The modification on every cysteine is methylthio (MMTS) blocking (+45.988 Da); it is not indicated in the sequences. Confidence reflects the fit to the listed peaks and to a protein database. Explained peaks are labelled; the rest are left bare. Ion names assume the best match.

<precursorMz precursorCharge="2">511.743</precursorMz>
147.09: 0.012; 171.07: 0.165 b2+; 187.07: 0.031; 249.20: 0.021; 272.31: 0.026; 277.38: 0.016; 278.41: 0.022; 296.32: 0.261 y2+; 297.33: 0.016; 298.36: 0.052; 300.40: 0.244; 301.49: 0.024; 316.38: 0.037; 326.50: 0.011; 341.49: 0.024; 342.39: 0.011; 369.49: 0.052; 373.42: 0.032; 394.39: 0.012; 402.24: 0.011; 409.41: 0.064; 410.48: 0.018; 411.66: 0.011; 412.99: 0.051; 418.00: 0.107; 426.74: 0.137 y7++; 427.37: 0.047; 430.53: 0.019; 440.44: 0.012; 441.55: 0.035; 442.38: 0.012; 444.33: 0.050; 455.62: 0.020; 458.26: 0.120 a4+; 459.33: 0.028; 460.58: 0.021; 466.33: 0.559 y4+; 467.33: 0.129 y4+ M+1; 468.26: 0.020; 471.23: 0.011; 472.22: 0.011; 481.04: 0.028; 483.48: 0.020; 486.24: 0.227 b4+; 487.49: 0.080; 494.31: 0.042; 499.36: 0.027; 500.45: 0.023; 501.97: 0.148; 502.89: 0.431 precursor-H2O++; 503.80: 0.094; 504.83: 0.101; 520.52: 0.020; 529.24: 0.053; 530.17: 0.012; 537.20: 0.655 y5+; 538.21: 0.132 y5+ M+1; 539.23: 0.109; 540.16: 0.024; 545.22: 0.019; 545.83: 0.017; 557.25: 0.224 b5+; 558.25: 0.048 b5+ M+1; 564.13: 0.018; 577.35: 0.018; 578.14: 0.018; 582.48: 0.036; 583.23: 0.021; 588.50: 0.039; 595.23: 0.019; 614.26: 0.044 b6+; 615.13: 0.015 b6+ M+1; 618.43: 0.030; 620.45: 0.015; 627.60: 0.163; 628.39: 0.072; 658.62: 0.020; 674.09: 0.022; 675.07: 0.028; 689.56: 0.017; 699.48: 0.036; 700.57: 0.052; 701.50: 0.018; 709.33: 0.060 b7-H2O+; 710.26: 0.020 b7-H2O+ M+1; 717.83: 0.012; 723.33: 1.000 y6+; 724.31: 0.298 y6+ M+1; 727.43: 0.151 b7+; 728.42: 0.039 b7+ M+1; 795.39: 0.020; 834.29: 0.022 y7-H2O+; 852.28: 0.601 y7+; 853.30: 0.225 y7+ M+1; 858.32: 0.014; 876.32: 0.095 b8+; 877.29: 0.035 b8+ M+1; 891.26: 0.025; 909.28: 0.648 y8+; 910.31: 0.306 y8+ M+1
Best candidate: LGEWAGLCK (0.99)
Modifications: only the fixed ones | Elemental formula: C45H71N11O12S2 | Bonds covered: 8 of 8 | Taxon: Bemisia tabaci | Observed mass: 1021.471 Da | Residues whose order the peaks leave open: none

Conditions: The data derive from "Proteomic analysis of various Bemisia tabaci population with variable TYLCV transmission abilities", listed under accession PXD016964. The sample derives from Bemisia tabaci. Experimental condition: material: whole adult insects; medium: cotton seedlings. The digestion used trypsin. The spectra were recorded on LTQ Orbitrap Velos. Fragment m/z values are accurate only to about 0.5.